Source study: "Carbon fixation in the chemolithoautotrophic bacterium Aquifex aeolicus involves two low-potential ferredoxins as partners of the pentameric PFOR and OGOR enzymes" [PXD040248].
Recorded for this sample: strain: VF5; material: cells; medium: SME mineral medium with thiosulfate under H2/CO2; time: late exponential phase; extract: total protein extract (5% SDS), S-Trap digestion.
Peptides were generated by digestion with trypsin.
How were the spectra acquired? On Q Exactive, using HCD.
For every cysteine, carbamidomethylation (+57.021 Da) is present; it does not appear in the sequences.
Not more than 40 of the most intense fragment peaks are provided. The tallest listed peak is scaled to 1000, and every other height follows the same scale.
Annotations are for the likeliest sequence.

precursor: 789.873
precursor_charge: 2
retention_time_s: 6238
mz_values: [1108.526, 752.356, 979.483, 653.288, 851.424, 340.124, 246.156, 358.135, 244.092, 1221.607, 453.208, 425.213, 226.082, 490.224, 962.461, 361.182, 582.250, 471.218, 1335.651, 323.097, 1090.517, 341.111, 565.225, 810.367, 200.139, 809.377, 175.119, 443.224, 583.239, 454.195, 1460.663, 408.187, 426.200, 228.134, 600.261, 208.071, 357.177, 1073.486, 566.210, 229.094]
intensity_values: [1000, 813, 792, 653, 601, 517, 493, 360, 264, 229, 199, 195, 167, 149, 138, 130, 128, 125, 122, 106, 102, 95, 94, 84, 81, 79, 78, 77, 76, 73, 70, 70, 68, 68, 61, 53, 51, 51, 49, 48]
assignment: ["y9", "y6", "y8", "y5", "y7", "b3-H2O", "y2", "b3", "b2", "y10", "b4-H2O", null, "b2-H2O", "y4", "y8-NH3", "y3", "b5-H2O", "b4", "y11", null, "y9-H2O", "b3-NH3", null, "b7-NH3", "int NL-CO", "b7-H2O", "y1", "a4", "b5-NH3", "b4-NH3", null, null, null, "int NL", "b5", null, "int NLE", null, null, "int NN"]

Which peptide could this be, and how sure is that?
- ENNLEQVVYEDAR [99%]

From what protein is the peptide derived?
Trigger factor (tig, O67358), residues 426 to 438.